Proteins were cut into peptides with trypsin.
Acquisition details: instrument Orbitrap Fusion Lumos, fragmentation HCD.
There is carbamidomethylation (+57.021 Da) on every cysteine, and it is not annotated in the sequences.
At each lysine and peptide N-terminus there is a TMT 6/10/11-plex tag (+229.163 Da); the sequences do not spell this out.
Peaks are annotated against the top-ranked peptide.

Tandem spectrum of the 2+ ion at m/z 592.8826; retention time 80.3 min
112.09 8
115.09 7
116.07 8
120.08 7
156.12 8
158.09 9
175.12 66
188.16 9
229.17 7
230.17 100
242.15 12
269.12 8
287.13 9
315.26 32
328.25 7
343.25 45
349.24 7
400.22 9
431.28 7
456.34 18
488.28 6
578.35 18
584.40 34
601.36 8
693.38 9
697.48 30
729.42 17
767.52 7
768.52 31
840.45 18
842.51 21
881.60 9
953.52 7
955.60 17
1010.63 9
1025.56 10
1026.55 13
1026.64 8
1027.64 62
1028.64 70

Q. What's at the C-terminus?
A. Arginine [R].

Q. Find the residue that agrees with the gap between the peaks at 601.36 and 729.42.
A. The match is glutamine (Q): gap 128.06, residue mass 128.06.

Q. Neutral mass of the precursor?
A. From (m/z − 1.00728) × 2 we get 1183.751 Da.

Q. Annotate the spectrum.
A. 175.12 = y1 +R; 488.28 = y4 +ALE; 601.36 = y5 +L; 729.42 = y6 +Q; 842.51 = y7 +I; 343.25 = b1 +L; 456.34 = b2 +I; 584.40 = b3 +Q; 697.48 = b4 +L; 768.52 = b5 +A; 881.60 = b6 +L; 158.09 = y1-NH3; 287.13 = y2-NH3; 400.22 = y3-NH3; 315.26 = a1; 242.15 = IQ internal; 112.09 = Imm-R-NH3; 230.17 = cleaved tag

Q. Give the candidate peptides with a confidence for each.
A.
1. LIQLALER | 0.99

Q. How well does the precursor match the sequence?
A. That is an error of +1.3 ppm, since the calculated m/z is 592.8819.

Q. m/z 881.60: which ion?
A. mz=881.60; ion=b6; description=the first 6 residues (LIQLAL), charge 1+